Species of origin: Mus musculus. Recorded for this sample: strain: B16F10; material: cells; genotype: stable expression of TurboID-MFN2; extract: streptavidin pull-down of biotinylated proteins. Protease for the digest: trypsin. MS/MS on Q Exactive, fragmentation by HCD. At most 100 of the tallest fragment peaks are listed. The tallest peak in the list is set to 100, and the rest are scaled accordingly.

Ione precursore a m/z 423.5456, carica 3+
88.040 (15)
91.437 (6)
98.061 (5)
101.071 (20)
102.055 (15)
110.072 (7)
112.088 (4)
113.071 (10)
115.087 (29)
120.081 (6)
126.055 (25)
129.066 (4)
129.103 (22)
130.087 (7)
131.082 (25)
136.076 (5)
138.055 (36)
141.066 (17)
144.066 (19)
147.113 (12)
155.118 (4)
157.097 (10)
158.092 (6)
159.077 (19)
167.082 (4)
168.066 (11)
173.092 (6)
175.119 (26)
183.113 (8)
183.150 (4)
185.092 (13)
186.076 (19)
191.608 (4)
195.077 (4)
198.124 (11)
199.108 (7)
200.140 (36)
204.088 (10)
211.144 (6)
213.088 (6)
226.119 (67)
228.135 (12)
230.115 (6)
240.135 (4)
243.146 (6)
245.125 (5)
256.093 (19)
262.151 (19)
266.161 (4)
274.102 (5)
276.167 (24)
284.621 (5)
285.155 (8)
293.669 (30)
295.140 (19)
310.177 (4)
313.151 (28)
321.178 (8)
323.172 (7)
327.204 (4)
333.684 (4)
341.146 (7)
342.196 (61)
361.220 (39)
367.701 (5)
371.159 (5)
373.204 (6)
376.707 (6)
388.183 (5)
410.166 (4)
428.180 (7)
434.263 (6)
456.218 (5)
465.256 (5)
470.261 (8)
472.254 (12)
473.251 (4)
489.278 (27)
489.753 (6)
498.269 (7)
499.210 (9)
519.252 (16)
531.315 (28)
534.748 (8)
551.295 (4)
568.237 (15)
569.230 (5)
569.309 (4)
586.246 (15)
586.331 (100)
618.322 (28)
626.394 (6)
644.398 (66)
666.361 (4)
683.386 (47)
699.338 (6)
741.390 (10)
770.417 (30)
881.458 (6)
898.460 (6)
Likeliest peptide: ASDPQSPPQVSR
Reliability: very high, 99%
Mods: none
Elemental formula: C52H85N17O20
Monoisotopic mass: 1267.6157 Da
Explained intensity: 59%
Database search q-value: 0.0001
Observed mass: 1267.615 Da
Order not shown by the fragments: A1-S2
Ions assigned:
y5	586.331
internal PQ	226.119
y6++	342.196
y6	683.386
y3	361.220
internal QV-CO	200.140
y5++	293.669
y7	770.417
internal PQS	313.151
y4	489.278
y1	175.119
a2	131.082
Imm-Q	101.071
b3-H2O	256.093
internal PQS-H2O	295.140
b2	159.077
y2	262.151
b2-H2O	141.066
b6-H2O	568.237
Imm-D	88.040
b6	586.246
internal SP	185.092
internal QV	228.135
y4-NH3	472.254
internal PQ-CO	198.124
internal SP-CO	157.097
b5	499.210
y5-NH3++	285.155
internal SDPQ	428.180
internal DPQ	341.146
y9++	498.269
internal PPQ	323.172
internal DP	213.088
y1-NH3	158.092
y9-NH3++	489.753
y7-H2O++	376.707
b4	371.159
b3	274.102
y2-NH3	245.125
Imm-R-NH3	112.088
y6-NH3++	333.684
y5-NH3	569.309
internal SP-H2O	167.082
y6-NH3	666.361